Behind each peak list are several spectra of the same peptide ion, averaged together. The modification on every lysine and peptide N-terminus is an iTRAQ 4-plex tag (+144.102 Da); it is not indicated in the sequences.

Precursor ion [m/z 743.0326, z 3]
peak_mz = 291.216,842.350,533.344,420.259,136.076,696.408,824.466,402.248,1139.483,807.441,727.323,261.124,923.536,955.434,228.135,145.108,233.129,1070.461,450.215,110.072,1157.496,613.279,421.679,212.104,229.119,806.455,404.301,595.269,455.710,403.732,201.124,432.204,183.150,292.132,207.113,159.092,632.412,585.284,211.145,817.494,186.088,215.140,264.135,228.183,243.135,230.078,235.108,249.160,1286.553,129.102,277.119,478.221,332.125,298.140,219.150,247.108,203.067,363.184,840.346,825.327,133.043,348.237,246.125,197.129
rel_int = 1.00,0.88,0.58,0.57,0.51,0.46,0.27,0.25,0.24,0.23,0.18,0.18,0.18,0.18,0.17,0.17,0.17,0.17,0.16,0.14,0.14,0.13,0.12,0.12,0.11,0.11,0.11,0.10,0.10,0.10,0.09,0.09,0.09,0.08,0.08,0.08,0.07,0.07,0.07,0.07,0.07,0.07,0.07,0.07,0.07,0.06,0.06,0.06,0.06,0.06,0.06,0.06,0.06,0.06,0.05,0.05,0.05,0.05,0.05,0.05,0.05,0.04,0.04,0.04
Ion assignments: 136.076 = imm. Y; 145.108 = intact tag; 201.124 = DI-CO internal; 203.067 = DS internal; 207.113 = SF-CO internal; 215.140 = LE-CO internal; 228.135 = VQ internal; 229.119 = DI internal; 230.078 = ND internal; 235.108 = SF internal; 243.135 = LE internal; 264.135 = QY-CO internal; 291.216 = y1; 292.132 = QY internal; 363.184 = b2; 402.248 = y2-H2O; 403.732 = y5-H2O++; 420.259 = y2; 432.204 = b3-H2O; 450.215 = b3; 533.344 = y3; 585.284 = a4; 595.269 = b4-H2O; 613.279 = b4; 696.408 = y4; 727.323 = b5; 806.455 = y5-H2O; 807.441 = y5-NH3; 824.466 = y5; 825.327 = b6-NH3; 842.350 = b6; 923.536 = y6; 955.434 = b7; 1070.461 = b8; 1139.483 = b9-H2O; 1157.496 = b9; 1286.553 = b10-H2O
Sequence: MSSYNDIDSFVQYLEK (99%)
PTMs: only the fixed ones | Chemical formula: C94[13C]6H151N21[15N]2O32S | Calculated mass: 2226.0758 Da | Intensity explained: 79% | Cleavages seen: 14 of 15

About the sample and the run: Sample: Plasmodium falciparum. Fragmentation by HCD.